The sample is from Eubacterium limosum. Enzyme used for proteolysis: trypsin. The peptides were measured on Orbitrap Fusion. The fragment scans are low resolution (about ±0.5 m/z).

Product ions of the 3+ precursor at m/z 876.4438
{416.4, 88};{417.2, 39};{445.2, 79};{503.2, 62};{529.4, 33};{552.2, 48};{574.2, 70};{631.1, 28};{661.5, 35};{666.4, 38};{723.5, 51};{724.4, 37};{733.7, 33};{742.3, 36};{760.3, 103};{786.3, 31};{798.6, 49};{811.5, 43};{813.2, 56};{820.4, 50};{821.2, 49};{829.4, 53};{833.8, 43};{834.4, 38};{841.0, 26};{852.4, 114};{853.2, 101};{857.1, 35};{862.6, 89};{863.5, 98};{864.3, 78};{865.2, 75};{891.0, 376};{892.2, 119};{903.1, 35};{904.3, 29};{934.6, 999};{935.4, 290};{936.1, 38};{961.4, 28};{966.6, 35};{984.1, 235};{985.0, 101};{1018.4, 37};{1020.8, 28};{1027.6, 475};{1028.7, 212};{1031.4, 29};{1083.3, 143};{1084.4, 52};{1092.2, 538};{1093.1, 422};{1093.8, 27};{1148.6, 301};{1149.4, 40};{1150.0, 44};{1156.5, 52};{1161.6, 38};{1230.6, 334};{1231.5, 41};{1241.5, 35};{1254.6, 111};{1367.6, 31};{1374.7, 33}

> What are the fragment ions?
416.4,y4
529.4,y5
666.4,y6
852.4,y8
1254.6,y11
1367.6,y12
833.8,y15(2+)
862.6,y16(2+)
891.0,y17(2+)
934.6,y18(2+)
984.1,y19(2+)
1027.6,y20(2+)
1092.2,y21(2+)
1148.6,y22(2+)
1230.6,y23(2+)
445.2,b4
574.2,b5
760.3,b7
961.4,b10
1161.6,b12
742.3,b7-H2O
829.4,b8-H2O

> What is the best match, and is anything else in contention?
APYIESVSGGAEVLC(+57.02)ELEGHIVAAR - confident, 99%